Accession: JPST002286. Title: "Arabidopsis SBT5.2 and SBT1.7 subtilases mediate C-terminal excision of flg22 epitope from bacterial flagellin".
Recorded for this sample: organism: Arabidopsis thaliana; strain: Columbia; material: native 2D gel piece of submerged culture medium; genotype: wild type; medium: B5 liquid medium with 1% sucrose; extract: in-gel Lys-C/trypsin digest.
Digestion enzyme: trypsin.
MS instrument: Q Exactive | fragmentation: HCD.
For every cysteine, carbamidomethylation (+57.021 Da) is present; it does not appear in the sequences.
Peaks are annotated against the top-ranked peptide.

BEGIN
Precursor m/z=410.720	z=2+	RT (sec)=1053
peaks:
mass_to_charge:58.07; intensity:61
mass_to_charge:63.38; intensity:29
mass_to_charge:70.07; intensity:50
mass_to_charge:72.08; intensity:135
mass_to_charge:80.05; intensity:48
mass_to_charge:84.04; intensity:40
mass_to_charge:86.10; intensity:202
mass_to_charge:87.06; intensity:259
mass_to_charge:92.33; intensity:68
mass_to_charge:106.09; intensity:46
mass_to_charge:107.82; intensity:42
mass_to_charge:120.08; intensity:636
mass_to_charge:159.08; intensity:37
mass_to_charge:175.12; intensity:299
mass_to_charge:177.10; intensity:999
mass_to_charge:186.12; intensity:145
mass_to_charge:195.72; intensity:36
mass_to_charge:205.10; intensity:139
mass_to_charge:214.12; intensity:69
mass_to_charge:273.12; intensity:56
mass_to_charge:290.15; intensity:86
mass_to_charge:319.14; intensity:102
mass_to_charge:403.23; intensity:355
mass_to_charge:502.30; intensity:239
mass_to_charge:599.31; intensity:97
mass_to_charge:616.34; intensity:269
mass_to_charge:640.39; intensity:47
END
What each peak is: y1 (175.12), y2 (290.15), y3 (403.23), y4 (502.30), y5 (616.34), b2 (205.10), b3 (319.14), y2-NH3 (273.12), y5-NH3 (599.31), a2 (177.10), int(NV-CO) (186.12), int(NV) (214.12), imm. V (72.08), imm. L/I (86.10), imm. N (87.06), imm. F (120.08)
Assignment: GFNVIDR - 99%
Mods: none; Chemical formula: C36H57N11O11; Monoisotopic mass: 819.4239 Da; Intensity explained: 89%; Bonds covered: 5 of 6; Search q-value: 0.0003; Observed mass: 819.425 Da; Stretches of unproven order: G1-F2